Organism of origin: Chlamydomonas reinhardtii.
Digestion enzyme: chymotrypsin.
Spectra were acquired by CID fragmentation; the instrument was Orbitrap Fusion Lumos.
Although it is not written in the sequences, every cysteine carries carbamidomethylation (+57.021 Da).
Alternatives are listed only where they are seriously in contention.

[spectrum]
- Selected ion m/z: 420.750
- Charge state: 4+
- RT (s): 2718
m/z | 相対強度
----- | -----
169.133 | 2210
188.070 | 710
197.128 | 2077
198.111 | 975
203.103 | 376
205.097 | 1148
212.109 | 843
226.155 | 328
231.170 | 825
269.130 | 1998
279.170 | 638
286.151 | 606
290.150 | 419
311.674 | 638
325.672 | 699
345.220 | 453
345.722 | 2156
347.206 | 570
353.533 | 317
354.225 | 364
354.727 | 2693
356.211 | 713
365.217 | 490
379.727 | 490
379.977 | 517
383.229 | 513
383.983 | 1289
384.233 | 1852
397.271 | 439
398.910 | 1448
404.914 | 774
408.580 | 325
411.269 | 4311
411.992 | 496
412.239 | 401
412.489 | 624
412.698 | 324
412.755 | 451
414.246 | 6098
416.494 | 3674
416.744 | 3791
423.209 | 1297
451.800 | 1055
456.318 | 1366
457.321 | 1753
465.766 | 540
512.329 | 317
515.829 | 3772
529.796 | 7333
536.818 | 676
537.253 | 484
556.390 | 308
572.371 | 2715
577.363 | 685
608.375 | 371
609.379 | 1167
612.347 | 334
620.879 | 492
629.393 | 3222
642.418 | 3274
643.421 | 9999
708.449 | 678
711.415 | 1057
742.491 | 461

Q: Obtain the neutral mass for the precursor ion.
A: The expression (m/z − 1.00728) × 4 evaluates to 1678.971 Da.

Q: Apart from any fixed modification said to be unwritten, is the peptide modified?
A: Negative.

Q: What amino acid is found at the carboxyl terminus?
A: F, phenylalanine.

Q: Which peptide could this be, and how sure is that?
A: REHNLQVRIVRIF [0.99]

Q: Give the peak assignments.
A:
* 279.170 = y_2
* 451.800 = y_7^2+
* 515.829 = y_8^2+
* 572.371 = y_9^2+
* 629.393 = y_10^2+
* 286.151 = b_2
* 423.209 = b_3
* 212.109 = b_3^2+
* 537.253 = b_4
* 269.130 = b_4^2+
* 325.672 = b_5^2+
* 620.879 = y_10-NH3^2+
* 203.103 = b_3-H2O^2+
* 416.494 = parent-NH3^4+
* 384.233 = int(QVR)
* 416.744 = parent-NH3^4+ 13C

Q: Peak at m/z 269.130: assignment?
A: At m/z 269.130 the ion is b_4^2+, which denotes the first 4 residues (REHN), charge 2+.

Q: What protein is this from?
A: UDP-glucuronate decarboxylase (CHLRE_03g169400v5, A8IEW6), residues 177 to 189.

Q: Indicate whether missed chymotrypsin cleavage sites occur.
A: 1: after L5.